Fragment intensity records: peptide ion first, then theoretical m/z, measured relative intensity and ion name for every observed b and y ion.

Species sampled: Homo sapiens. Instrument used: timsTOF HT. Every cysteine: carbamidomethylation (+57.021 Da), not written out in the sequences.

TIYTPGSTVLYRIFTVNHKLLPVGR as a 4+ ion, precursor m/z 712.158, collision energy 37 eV
(378.202, 46) <b_3+>
(391.766, 68) <y_7++>
(428.262, 93) <y_4+>
(460.295, 72) <y_8++>
(617.375, 88) <y_11++>
(654.430, 56) <y_6+>
(782.525, 47) <y_7+>
(825.502, 51) <y_14++>
(857.464, 61) <b_15++>
(1135.660, 85) <y_20++>
(1184.187, 100) <y_21++>

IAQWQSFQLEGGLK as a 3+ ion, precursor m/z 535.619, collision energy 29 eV
(374.240, 100) <y_4+>
(503.282, 100) <y_5+>
(616.366, 68) <y_6+>
(714.357, 68) <b_6+>
(744.425, 60) <y_7+>
(891.493, 77) <y_8+>
(978.525, 66) <y_9+>

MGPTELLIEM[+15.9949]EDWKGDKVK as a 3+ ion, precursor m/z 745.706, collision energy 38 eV
(286.122, 40) <b_3+>
(374.276, 67) <y_3+>
(516.212, 32) <b_5+>
(546.325, 15) <y_5+>
(552.788, 36) <y_9++>
(626.306, 85) <y_10++>
(629.296, 25) <b_6+>
(674.420, 16) <y_6+>
(690.827, 19) <y_11++>
(742.380, 27) <b_7+>
(747.369, 100) <y_12++>
(803.911, 56) <y_13++>
(860.453, 71) <y_14++>
(860.499, 19) <y_7+>
(924.974, 25) <y_15++>
(975.498, 23) <y_16++>
(975.526, 15) <y_8+>
(984.507, 21) <b_9+>
(995.468, 31) <b_17++>
(1024.024, 37) <y_17++>
(1052.535, 30) <y_18++>
(1104.568, 18) <y_9+>
(1251.604, 25) <y_10+>
(1380.646, 20) <y_11+>
(1493.730, 19) <y_12+>

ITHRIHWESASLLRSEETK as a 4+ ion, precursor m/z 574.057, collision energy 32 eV
(248.160, 60) <y_2+>
(379.725, 73) <b_6++>
(472.764, 57) <b_7++>
(508.299, 71) <b_4+>
(537.286, 100) <b_8++>
(580.802, 31) <b_9++>
(593.278, 41) <y_5+>
(610.828, 59) <y_11++>
(659.836, 64) <b_11++>
(675.349, 30) <y_12++>
(716.378, 49) <b_12++>
(749.379, 21) <y_6+>
(758.442, 40) <b_6+>
(768.389, 28) <y_13++>
(959.008, 46) <b_16++>
(1133.616, 24) <y_10+>
(1220.648, 22) <y_11+>

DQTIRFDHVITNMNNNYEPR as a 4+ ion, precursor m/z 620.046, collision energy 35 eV
(244.093, 23) <b_2+>
(272.172, 76) <y_2+>
(401.214, 20) <y_3+>
(507.244, 100) <b_8++>
(556.778, 66) <b_9++>
(564.278, 46) <y_4+>
(613.320, 17) <b_10++>
(614.326, 24) <b_5+>
(663.844, 29) <b_11++>
(678.321, 47) <y_5+>
(720.865, 32) <b_12++>
(761.394, 19) <b_6+>
(786.385, 35) <b_13++>
(792.363, 22) <y_6+>
(843.407, 43) <b_14++>
(876.421, 28) <b_7+>
(906.406, 25) <y_7+>
(957.450, 35) <b_16++>
(1013.480, 83) <b_8+>
(1112.548, 21) <b_9+>
(1225.632, 22) <b_10+>

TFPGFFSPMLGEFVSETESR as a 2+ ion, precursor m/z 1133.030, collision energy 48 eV
(249.123, 23) <b_2+>
(262.151, 22) <y_2+>
(346.176, 11) <b_3+>
(391.194, 33) <y_3+>
(403.198, 57) <b_4+>
(492.241, 36) <y_4+>
(550.266, 65) <b_5+>
(621.284, 44) <y_5+>
(697.334, 84) <b_6+>
(708.316, 95) <y_6+>
(784.366, 100) <b_7+>
(807.384, 24) <y_7+>
(881.419, 6) <b_8+>
(954.453, 45) <y_8+>
(1012.460, 27) <b_9+>
(1083.495, 9) <y_9+>
(1125.544, 28) <b_10+>
(1140.517, 30) <y_10+>
(1182.565, 20) <b_11+>
(1253.601, 33) <y_11+>
(1311.608, 6) <b_12+>
(1384.641, 7) <y_12+>
(1458.676, 10) <b_13+>
(1481.694, 76) <y_13+>
(1557.745, 11) <b_14+>
(1568.726, 33) <y_14+>

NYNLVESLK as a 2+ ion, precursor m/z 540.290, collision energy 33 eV
(260.197, 49) <y_2+>
(278.114, 55) <b_2+>
(347.229, 41) <y_3+>
(392.156, 47) <b_3+>
(476.271, 43) <y_4+>
(575.340, 46) <y_5+>
(688.424, 27) <y_6+>
(802.467, 100) <y_7+>
(965.530, 25) <y_8+>

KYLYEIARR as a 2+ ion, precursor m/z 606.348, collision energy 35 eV
(292.166, 12) <b_2+>
(331.220, 13) <y_2+>
(402.257, 13) <y_3+>
(405.250, 15) <b_3+>
(515.341, 68) <y_4+>
(568.313, 18) <b_4+>
(644.384, 70) <y_5+>
(697.356, 24) <b_5+>
(807.447, 100) <y_6+>
(810.440, 17) <b_6+>
(881.477, 19) <b_7+>
(920.531, 24) <y_7+>
(1037.578, 21) <b_8+>
(1083.595, 20) <y_8+>

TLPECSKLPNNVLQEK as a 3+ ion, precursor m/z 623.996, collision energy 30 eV
(471.256, 48) <y_8++>
(570.790, 65) <b_10++>
(616.366, 55) <y_5+>
(688.297, 100) <b_6+>
(715.377, 70) <y_12++>
(730.409, 42) <y_6+>
(779.898, 54) <y_13++>
(828.425, 42) <y_14++>
(929.476, 23) <b_8+>
(941.505, 32) <y_8+>
(1054.589, 35) <y_9+>
(1140.572, 42) <b_10+>